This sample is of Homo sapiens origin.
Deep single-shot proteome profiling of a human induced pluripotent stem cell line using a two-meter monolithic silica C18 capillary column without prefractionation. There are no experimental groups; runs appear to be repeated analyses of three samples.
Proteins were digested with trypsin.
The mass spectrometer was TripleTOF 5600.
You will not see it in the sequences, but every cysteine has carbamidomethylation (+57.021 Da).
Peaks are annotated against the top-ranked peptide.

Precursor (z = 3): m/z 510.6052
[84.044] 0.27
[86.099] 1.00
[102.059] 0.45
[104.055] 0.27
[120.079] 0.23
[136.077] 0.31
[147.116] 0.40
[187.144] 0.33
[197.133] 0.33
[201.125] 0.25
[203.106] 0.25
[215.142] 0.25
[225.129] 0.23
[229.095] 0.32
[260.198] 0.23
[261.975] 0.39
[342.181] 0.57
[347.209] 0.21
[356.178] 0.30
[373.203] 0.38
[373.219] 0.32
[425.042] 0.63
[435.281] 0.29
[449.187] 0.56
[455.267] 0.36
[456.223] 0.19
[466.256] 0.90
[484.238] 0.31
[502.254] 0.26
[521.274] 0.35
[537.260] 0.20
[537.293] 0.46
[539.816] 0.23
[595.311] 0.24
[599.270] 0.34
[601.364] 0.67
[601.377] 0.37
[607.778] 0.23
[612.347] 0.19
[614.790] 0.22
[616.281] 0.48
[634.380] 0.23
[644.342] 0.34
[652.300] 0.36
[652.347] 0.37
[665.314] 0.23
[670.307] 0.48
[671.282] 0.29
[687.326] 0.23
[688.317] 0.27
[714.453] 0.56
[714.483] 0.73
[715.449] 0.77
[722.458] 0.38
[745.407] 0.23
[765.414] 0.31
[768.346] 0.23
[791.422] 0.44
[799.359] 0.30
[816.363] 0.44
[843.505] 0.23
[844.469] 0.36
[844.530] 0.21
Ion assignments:
147.116  y1
260.198  y2
187.144  y3++
601.364  y5
714.453  y6
843.505  y7
616.281  b5
687.326  b6
816.363  b7
225.129  b2-NH3
84.044  E-H2O immonium
86.099  L/I immonium
104.055  M immonium
Top candidate: QIMENAEINNIIK
Match confidence: secure
Modifications: none
Molecular formula: C65H112N18O22S
Calculated mass: 1528.7919 Da
Neutral mass: 1528.794 Da
Order not shown by the fragments: Q1-N5